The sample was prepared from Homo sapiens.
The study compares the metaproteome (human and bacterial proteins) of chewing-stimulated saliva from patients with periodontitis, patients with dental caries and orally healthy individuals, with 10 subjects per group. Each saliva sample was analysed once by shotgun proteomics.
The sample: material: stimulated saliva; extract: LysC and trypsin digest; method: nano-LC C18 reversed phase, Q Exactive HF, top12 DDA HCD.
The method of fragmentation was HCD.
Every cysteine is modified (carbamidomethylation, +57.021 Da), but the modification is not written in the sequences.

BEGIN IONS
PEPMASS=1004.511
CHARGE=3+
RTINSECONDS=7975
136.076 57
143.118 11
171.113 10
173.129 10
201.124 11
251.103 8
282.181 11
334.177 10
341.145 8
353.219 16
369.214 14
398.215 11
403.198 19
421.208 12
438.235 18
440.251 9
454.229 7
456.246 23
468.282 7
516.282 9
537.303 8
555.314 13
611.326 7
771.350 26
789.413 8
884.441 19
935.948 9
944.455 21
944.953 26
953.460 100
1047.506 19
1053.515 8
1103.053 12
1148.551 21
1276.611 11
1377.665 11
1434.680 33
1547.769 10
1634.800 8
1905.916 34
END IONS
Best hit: GLYSLSSVVTVPSSSLGTQTYICNVNHK
P(correct): 99%
Could also be: -
Modifications: only the fixed ones; Elemental formula: C131H211N35O44S; Calculated monoisotopic mass: 3010.5070 Da; Intensity explained: 79%; Precursor neutral mass: 3010.511 Da
What each peak is: Imm-Y at 136.08 | a2 at 143.12 | b2 at 171.11 | int(SL-CO) at 173.13 | int(SL) at 201.12 | int(YS) at 251.10 | b3 at 334.18 | y3 at 398.22 | b4-H2O at 403.20 | b4 at 421.21 | b5-H2O at 516.28 | y5 at 611.33 | y6 at 771.35 | b8-H2O at 789.41 | y7 at 884.44 | y17-H2O++ at 944.46 | y17-NH3++ at 944.95 | y17++ at 953.46 | y8 at 1047.51 | y19++ at 1053.52 | y20++ at 1103.05 | y9 at 1148.55 | y10 at 1276.61 | y11 at 1377.67 | y12 at 1434.68 | y13 at 1547.77 | y14 at 1634.80 | y17 at 1905.92